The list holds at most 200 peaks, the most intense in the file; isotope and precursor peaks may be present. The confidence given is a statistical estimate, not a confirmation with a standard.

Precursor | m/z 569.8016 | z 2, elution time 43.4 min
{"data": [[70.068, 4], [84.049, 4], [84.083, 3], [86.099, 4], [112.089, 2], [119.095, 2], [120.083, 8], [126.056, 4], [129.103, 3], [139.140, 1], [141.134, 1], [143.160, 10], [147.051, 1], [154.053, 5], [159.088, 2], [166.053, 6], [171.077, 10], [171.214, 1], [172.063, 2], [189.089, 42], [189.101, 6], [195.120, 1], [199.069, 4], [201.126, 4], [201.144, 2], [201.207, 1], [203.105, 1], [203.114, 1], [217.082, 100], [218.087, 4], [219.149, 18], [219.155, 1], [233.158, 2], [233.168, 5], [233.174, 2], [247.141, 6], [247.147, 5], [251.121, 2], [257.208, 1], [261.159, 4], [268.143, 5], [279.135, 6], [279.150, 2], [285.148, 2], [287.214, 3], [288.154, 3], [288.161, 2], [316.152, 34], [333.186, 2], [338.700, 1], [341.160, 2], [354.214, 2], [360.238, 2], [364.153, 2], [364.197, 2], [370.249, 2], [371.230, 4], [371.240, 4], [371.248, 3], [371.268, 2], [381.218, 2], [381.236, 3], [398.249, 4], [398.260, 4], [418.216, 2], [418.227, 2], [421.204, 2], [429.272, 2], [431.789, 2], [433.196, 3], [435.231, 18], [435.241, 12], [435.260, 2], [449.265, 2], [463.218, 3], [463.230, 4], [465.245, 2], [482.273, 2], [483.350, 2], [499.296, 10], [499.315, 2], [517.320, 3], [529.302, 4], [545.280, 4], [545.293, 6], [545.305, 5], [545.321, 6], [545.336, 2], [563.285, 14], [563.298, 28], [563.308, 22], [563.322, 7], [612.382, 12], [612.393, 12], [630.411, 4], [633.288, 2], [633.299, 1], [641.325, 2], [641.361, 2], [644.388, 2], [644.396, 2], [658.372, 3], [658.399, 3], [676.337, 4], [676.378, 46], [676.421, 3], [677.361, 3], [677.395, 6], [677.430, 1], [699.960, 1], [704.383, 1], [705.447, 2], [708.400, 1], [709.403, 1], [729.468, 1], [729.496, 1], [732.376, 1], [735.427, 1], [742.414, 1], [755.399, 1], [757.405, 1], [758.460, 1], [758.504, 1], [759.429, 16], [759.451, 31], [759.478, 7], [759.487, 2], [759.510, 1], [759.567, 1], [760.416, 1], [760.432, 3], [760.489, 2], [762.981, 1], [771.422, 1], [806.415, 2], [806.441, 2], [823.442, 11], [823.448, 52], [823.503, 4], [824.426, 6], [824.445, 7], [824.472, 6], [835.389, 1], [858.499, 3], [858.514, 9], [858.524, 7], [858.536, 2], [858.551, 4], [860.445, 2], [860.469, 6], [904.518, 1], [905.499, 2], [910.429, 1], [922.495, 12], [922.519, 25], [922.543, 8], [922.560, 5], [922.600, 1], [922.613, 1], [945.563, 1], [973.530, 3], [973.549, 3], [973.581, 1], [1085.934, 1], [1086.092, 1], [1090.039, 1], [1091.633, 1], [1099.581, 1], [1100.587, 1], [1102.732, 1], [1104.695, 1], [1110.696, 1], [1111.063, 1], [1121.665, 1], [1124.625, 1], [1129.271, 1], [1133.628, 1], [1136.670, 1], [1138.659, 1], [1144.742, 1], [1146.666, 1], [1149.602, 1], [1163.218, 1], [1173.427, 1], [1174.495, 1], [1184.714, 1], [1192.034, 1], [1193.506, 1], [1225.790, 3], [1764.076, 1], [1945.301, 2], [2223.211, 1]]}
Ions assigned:
166.05	y1
279.14	y2
435.24	y3
563.30	y4
676.38	y5
338.70	y5 2+
823.45	y6
922.52	y7
217.08	b2
316.15	b3
463.22	b4
860.47	b7
973.55	b8
371.24	y3-CH4SO
418.22	y3-NH3
499.30	y4-CH4SO
612.38	y5-CH4SO
759.45	y6-CH4SO
806.42	y6-NH3
858.52	y7-CH4SO
905.50	y7-NH3
199.07	b2-H2O
189.09	a2
288.15	a3
261.16	internal-FL
398.25	internal-LQR
545.32	internal-FLQR
86.10	imm(L/I)
120.08	imm(F)
218.09	b2 isotope
824.45	y6 isotope
Peptide call: SEVFLQRLM[Oxidation], high
Chemical formula: C50H83N13O15S | Calculated monoisotopic mass: 1137.5852 Da | Precursor mass error: +3.0 ppm | Share of listed intensity explained: 51% | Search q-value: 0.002 | Protein's organism: Homo sapiens | Precursor neutral mass: 1137.589 Da | Stretches of unproven order: S1-E2

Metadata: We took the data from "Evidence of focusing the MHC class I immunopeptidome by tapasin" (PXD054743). The sample originates from Homo sapiens. Recorded for this sample: strain: LCL 721.220; material: B-lymphoblast cell line; genotype: HLA-B*44:02 with tapasin; extract: MHC class I immunoaffinity purified peptides, acid eluted; fraction: 1. Keep in mind that nobody digested this sample with a protease before measuring it. Which instrument? TripleTOF 5600.